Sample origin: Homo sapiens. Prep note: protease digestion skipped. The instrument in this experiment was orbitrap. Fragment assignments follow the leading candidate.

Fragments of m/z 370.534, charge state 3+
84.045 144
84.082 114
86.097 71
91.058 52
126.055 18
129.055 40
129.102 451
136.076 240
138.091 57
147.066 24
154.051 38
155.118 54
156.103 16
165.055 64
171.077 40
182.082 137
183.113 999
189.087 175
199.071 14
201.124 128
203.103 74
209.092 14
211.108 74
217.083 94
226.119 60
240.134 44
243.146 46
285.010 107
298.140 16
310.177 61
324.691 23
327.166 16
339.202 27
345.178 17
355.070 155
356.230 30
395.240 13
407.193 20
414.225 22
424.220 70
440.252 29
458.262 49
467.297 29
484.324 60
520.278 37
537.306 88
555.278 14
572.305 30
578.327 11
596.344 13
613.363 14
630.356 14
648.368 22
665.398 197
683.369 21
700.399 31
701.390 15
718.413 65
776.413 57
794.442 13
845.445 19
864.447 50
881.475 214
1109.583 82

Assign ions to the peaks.
y1 +Y at 182.082 | y2 +K at 310.177 | y3 +N at 424.220 | y4 +L at 537.306 | y5 +K at 665.398 | y6 +E at 794.442 | y7 +S at 881.475 | y3-NH3 at 407.193 | y4-NH3 at 520.278 | y5-NH3 at 648.368 | y5-NH3(2+) at 324.691 | y7-NH3 at 864.447 | b2-H2O at 211.108 | b3-H2O at 298.140 | b5-H2O at 555.278 | a2 at 201.124 | parent at 1109.583 | internal SEK-H2O at 327.166 | internal SEK at 345.178 | internal KLN at 356.230 | internal SEKL at 458.262 | internal KLNK at 484.324 | imm(E-H2O) at 84.045 | imm(K-NH3) at 84.082 | imm(L/I) at 86.097 | imm(Y) at 136.076

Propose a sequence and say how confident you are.
  EVSEKLNKY, 0.99

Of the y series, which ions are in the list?
y1, y2, y3, y4, y5, y6 and y7.

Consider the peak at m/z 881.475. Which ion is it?
Identity of m/z 881.475: y7 - the last 7 residues (SEKLNKY), charge 1+.